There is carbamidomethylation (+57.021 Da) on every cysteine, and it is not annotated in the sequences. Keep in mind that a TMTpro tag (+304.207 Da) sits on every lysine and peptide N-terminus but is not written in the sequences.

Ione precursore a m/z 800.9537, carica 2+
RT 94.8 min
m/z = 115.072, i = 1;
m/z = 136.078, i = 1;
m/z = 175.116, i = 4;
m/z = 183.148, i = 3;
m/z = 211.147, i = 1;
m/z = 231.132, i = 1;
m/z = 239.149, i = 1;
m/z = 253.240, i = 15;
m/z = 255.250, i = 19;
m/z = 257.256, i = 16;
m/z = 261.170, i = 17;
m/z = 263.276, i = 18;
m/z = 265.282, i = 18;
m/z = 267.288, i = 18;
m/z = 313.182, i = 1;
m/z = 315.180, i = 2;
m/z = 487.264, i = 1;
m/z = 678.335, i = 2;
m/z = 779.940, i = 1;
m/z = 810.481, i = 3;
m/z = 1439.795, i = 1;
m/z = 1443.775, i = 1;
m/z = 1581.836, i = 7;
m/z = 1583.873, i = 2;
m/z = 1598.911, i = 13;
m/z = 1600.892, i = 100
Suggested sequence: DGSNLPILPSQR
Estimated probability: 0.90
Molecular formula: C63[13C]7H118N18[15N]2O22
Calculated mass: 1599.8905 Da
Bond coverage: 4 of 11
Observed mass: 1599.893 Da
Order not shown by the fragments: D1-N4, P6-L8, P9-Q11
Identified fragments: 175.116 [y1]; 487.264 [y4]; 678.335 [b4]; 810.481 [y7]; 1600.892 [p]

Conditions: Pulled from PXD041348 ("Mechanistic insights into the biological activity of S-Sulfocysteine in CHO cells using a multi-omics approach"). This sample is of Cricetulus griseus origin. Experimental condition: run type: fraction series; strain: CHO-K1 GS; material: cells; extract: tryptic peptides, high pH reversed-phase fraction; fraction: fraction 3. The proteins had been digested by trypsin. The instrument used was timsTOF Pro.